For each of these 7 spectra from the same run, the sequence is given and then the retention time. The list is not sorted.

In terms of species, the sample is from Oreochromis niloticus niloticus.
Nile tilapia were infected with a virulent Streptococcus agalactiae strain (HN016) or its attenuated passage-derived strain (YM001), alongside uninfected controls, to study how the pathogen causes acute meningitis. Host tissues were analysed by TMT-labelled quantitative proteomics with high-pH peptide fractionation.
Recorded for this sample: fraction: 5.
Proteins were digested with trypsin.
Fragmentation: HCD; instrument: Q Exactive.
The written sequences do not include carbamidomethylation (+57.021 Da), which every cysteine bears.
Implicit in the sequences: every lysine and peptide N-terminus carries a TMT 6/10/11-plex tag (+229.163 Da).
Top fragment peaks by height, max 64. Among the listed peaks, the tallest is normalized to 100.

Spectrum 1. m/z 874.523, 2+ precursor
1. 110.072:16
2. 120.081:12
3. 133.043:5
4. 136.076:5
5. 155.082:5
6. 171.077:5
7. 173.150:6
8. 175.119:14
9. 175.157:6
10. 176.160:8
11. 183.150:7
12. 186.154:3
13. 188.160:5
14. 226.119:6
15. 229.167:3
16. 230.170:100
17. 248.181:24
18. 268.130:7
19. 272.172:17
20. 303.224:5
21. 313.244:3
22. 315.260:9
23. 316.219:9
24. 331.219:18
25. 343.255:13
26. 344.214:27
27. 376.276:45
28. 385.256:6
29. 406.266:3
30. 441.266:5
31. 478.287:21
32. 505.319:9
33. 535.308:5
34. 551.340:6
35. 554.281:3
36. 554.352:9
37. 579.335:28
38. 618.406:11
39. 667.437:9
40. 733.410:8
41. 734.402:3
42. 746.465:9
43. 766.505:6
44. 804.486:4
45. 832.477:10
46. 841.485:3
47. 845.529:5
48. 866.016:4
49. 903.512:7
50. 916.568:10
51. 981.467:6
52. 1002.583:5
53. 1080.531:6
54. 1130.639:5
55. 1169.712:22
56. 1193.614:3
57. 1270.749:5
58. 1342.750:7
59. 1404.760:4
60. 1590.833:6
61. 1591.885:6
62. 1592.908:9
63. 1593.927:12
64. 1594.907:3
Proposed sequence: TFTPGVAVQLEK (prob. 0.99)
Peak assignments:
F immonium	120.081
tag ion	230.170
a1	303.224
b1	331.219
y1	376.276
b2	478.287
y2	505.319
a3	551.340
b3	579.335
y3	618.406
b5	733.410
y4	746.465
a6	804.486
b6	832.477
y5	845.529
p-NH3++	866.016
b7	903.512
y6	916.568
b8	1002.583
b9	1130.639
y9	1169.712
y10	1270.749
RT (min): 64.1

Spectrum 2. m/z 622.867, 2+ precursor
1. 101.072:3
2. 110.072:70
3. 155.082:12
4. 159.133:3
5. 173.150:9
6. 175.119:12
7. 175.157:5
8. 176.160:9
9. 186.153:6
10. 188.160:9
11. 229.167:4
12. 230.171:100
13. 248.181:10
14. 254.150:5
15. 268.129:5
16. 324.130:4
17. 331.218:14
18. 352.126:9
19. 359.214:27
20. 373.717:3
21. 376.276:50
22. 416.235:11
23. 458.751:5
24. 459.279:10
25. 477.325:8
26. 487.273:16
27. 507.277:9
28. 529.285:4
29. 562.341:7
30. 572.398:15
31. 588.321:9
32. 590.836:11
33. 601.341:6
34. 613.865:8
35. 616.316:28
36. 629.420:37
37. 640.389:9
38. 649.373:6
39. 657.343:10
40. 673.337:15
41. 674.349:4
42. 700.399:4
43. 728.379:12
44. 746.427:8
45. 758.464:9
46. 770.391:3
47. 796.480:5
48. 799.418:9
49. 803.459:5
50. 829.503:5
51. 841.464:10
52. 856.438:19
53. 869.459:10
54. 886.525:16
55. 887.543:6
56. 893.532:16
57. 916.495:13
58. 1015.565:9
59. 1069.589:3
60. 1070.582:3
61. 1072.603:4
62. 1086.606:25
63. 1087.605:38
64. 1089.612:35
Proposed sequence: EGAEGPVK (prob. 0.99)
Peak assignments:
tag ion	230.171
internal GPV	254.150
a1	331.218
b1	359.214
y1	376.276
b2	416.235
a3	459.279
b3	487.273
y3	572.398
a4	588.321
p-H2O++	613.865
b4	616.316
y4	629.420
b5	673.337
y5	758.464
b6	770.391
y6	829.503
a7	841.464
b7	869.459
y7	886.525
RT (min): 26.7

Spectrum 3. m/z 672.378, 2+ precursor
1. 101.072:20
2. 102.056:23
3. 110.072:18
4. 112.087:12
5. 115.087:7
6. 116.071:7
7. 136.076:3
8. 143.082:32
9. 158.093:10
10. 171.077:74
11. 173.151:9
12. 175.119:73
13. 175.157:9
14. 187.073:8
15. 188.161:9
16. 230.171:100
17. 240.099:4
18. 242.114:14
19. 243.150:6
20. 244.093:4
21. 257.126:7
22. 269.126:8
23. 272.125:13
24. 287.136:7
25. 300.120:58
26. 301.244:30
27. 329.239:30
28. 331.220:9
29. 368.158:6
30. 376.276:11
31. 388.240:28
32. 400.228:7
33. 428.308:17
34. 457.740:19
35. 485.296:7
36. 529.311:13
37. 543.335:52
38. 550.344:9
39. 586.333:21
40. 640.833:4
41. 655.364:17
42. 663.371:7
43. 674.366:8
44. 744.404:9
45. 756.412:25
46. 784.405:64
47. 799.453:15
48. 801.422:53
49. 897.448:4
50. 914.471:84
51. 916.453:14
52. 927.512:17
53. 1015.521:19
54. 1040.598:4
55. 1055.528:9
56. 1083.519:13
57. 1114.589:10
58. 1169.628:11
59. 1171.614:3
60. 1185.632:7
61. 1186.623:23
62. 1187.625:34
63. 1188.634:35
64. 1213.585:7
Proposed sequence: VVDQQQIER (prob. 0.99)
Peak assignments:
Q immonium	101.072
E immonium	102.056
R-NH3 immonium	112.087
y1-NH3	158.093
y1	175.119
tag ion	230.171
y2-NH3	287.136
a1	301.244
b1	329.239
b2	428.308
b3	543.335
p-H2O++	663.371
b5	799.453
y6	801.422
y7	916.453
b6	927.512
y8	1015.521
b7	1040.598
RT (min): 31.1

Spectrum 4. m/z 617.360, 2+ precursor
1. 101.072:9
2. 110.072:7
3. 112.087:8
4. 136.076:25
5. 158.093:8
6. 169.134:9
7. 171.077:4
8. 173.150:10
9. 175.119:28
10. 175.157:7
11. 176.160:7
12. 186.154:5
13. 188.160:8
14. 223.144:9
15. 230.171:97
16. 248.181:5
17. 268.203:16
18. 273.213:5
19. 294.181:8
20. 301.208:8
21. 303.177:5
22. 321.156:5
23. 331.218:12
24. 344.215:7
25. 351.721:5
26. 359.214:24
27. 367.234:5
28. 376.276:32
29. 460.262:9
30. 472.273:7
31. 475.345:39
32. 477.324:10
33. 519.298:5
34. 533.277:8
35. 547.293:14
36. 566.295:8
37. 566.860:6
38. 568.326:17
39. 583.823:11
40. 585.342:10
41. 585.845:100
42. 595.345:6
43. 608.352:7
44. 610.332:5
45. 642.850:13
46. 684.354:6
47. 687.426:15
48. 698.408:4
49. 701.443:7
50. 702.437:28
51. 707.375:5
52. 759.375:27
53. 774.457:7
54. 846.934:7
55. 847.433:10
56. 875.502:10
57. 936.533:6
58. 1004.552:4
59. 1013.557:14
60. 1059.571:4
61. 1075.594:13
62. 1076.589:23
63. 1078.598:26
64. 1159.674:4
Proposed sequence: ETSPDVK (prob. 0.95)
Peak assignments:
tag ion	230.171
a1	331.218
y4++	344.215
b1	359.214
y1	376.276
b2	460.262
y2	475.345
a3	519.298
b3	547.293
p-H2O++	608.352
y4	687.426
b5	759.375
y5	774.457
y6	875.502
RT (min): 26.1

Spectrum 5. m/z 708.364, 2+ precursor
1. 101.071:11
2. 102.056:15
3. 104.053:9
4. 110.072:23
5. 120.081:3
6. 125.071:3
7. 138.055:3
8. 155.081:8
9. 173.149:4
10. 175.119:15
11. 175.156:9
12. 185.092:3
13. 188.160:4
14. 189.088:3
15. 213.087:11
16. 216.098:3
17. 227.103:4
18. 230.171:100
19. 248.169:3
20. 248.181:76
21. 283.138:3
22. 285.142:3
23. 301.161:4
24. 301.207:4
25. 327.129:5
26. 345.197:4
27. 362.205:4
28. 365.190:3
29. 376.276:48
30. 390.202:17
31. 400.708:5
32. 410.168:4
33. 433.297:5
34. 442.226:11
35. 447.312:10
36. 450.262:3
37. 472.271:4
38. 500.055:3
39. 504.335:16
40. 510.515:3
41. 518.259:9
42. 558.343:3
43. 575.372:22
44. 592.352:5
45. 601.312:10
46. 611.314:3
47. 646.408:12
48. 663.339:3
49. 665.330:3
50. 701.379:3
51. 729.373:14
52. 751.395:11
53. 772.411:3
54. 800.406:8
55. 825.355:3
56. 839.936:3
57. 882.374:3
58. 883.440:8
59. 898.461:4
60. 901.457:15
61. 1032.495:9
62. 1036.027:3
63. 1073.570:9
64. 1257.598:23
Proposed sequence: CQFCGTGK (prob. 0.99)
Peak assignments:
Q immonium	101.071
F immonium	120.081
tag ion	230.171
a1	362.205
y1	376.276
b1	390.202
y2	433.297
b2	518.259
b3	665.330
y5	751.395
b4	825.355
b5	882.374
y6	898.461
RT (min): 33.1

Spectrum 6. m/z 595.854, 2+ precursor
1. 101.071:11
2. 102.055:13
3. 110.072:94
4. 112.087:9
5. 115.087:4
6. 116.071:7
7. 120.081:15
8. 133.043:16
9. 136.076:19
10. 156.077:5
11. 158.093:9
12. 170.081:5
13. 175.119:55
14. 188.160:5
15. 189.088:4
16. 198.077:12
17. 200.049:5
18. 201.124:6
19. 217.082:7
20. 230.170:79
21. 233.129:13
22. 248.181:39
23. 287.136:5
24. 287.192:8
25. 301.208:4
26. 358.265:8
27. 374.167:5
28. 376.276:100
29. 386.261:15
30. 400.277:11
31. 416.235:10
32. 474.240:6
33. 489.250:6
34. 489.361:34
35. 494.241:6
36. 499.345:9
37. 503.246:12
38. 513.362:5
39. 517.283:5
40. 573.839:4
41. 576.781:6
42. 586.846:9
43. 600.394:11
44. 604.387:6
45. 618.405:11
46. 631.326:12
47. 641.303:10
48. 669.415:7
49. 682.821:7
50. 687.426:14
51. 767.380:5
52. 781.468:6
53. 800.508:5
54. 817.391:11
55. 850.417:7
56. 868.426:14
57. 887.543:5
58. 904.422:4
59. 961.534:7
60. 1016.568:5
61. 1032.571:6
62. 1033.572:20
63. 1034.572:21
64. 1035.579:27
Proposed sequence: GVLTSLSER (prob. 0.99)
Peak assignments:
E immonium	102.055
R-NH3 immonium	112.087
y1-NH3	158.093
y1	175.119
tag ion	230.170
y2-NH3	287.136
b1	287.192
a2	358.265
y3-NH3	374.167
b2	386.261
b3	499.345
p-H2O++	586.846
b4	600.394
b5-H2O	669.415
b5	687.426
b6	800.508
b7	887.543
Probable co-eluting peptide: ADTNADSPYELK [z=3] - y1 376.276, b2 416.235, y2 489.361, b3 517.283, y3 618.405, b4 631.326, y4 781.468, b6 817.391, b7 904.422
RT (min): 47.8

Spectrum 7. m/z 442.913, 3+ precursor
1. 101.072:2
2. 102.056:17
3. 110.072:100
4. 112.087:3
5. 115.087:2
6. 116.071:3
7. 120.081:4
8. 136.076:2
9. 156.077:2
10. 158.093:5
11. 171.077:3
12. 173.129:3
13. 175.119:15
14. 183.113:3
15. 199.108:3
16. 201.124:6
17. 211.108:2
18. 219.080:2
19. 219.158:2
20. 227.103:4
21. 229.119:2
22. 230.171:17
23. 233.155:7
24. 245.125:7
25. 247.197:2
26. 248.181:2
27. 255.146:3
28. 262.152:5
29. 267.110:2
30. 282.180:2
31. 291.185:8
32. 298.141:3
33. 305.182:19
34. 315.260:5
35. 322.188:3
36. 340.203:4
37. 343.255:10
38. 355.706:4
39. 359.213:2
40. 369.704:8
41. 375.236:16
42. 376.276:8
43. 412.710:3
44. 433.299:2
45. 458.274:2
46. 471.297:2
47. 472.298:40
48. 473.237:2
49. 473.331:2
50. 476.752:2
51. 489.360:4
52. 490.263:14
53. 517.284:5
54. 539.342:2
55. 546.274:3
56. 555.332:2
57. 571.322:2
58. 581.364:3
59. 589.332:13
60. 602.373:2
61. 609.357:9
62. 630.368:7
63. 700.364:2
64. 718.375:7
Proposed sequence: LEHEVDLSR (prob. 0.99)
Peak assignments:
E immonium	102.056
H immonium	110.072
R-NH3 immonium	112.087
y1-NH3	158.093
internal LS-CO	173.129
y1	175.119
internal LS-H2O	183.113
internal LS	201.124
internal EV-H2O	211.108
internal EV	229.119
tag ion	230.171
y2-NH3	245.125
y2	262.152
internal EH	267.110
b3++	305.182
a1	315.260
b1	343.255
b4++	369.704
y3	375.236
b2	472.298
y4-NH3	473.237
b6++	476.752
y4	490.263
y5-H2O	571.322
a3	581.364
y5	589.332
b3	609.357
y6-H2O	700.364
y6	718.375
RT (min): 34.7